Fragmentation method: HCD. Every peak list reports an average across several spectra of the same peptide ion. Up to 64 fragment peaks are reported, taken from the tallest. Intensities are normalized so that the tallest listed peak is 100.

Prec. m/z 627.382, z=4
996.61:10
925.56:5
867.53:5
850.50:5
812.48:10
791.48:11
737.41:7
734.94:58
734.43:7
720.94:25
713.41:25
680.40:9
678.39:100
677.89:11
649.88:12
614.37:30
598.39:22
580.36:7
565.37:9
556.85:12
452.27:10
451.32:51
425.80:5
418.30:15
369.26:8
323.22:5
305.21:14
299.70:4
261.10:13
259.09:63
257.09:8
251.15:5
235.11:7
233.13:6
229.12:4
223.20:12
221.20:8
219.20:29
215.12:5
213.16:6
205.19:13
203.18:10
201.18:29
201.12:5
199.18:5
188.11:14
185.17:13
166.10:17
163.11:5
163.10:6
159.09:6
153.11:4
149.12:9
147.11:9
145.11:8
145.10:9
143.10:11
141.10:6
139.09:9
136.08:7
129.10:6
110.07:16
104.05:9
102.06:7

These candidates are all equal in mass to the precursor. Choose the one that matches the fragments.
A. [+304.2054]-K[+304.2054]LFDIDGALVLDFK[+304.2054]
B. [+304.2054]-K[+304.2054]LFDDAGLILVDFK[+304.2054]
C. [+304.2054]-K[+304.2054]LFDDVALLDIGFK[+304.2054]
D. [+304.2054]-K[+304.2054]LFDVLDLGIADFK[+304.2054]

Option B, [+304.2054]-K[+304.2054]LFDDAGLILVDFK[+304.2054].

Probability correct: 99%
Peak annotations: b7++ 678.39, b8++ 734.94, y1+ 451.32, b5++ 614.37, y3+ 713.41, y2+ 598.39, intact tag 305.21, b6++ 649.88, b4++ 556.85, b9++ 791.48, y4+ 812.48, b1++ 369.26, y5+ 925.56, b2++ 425.80, y2++ 299.70